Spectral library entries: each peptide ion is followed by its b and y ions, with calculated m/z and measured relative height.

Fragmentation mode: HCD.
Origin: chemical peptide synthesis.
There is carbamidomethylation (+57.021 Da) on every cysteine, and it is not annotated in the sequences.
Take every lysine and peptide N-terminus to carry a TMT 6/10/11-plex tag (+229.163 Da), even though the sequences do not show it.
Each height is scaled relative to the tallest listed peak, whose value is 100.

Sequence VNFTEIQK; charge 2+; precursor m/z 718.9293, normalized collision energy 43
[329.239:100] b1; [376.276:85] y1
[443.282:76] b2; [504.334:55] y2
[590.350:31] b3; [617.418:32] y3
[691.398:24] b4; [746.461:15] y4
[820.440:59] b5; [847.509:15] y5
[933.524:16] b6; [994.577:8] y6
[1061.583:6] b7; [1108.620:14] y7

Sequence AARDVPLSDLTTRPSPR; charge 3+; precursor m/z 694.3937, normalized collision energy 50
[175.119:100] y1; [264.676:25] b3^2
[272.172:35] y2; [301.207:58] b1
[306.682:5] y5^2; [322.190:95] b4^2
[357.206:2] y6^2; [359.204:18] y3
[371.724:10] b5^2; [372.244:32] b2
[420.250:18] b6^2; [456.257:73] y4
[464.272:15] y8^2; [476.793:8] b7^2
[520.309:5] b8^2; [528.346:10] b3
[577.822:65] b9^2; [643.372:38] b4
[670.370:8] y12^2; [684.888:5] b11^2
[713.405:5] y6; [927.537:8] y8
[1154.637:25] b9

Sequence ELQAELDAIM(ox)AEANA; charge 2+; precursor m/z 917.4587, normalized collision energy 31
[204.098:10] y2; [275.135:8] y3
[359.213:6] b1; [404.178:4] y4
[472.297:9] b2; [475.215:3] y5
[600.355:23] b3; [622.250:4] y6
[671.393:21] b4; [800.435:53] b5
[913.519:27] b6; [1028.546:55] b7
[1099.583:100] b8; [1212.667:65] b9
[1359.703:14] b10; [1430.740:5] b11
[1559.782:3] b12

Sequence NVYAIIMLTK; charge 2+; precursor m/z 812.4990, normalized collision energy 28
[344.213:54] b1; [376.276:60] y1
[443.282:74] b2; [477.323:48] y2
[590.407:41] y3; [606.345:50] b3
[677.382:76] b4; [721.448:72] y4
[790.466:100] b5; [834.532:83] y5
[903.550:67] b6; [947.616:42] y6
[1018.653:46] y7; [1034.591:40] b7
[1147.675:26] b8; [1181.717:67] y8
[1248.722:18] b9; [1280.785:22] y9

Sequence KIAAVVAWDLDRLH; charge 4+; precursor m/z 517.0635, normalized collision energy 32
[156.077:42] y1; [213.135:5] y3^2
[269.161:2] y2; [294.218:2] b1^2
[327.190:14] y5^2; [350.760:2] b2^2
[384.704:6] y6^2; [386.278:4] b3^2
[421.797:30] b4^2; [425.262:5] y3
[471.331:94] b5^2; [477.743:15] y7^2
[513.262:6] y8^2; [520.865:100] b6^2
[540.289:21] y4; [556.384:99] b7^2
[562.796:1] y9^2; [599.698:20] b12^3
[637.392:27] b13^3; [649.423:1] b8^2
[653.373:22] y5; [706.937:17] b9^2
[768.400:33] y6; [820.992:1] b11^2
[954.479:11] y7; [1025.516:5] y8